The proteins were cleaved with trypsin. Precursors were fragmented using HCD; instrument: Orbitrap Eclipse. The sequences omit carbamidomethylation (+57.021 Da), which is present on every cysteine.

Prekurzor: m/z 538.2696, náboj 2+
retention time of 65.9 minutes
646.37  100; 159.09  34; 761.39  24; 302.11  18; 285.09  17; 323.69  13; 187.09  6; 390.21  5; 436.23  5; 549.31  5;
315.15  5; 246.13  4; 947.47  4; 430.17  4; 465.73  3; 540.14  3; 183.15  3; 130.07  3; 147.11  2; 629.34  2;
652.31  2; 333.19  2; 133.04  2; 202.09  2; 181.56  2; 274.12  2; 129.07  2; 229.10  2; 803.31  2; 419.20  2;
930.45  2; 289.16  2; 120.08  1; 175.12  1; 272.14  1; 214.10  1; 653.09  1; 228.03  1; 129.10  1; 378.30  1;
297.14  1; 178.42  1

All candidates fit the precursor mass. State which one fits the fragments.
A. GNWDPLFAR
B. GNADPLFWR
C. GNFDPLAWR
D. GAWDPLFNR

D

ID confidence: 99%
Fragment annotation: 120.08 is imm F; 129.07 is b2; 159.09 is imm W; 175.12 is y1; 272.14 is y2-NH3; 289.16 is y2; 297.14 is b3-H2O; 302.11 is int. WD; 315.15 is b3; 323.69 is y5++; 419.20 is y3-NH3; 430.17 is b4; 436.23 is y3; 465.73 is y7-NH3++; 549.31 is y4; 629.34 is y5-NH3; 646.37 is y5; 761.39 is y6; 930.45 is y7-NH3; 947.47 is y7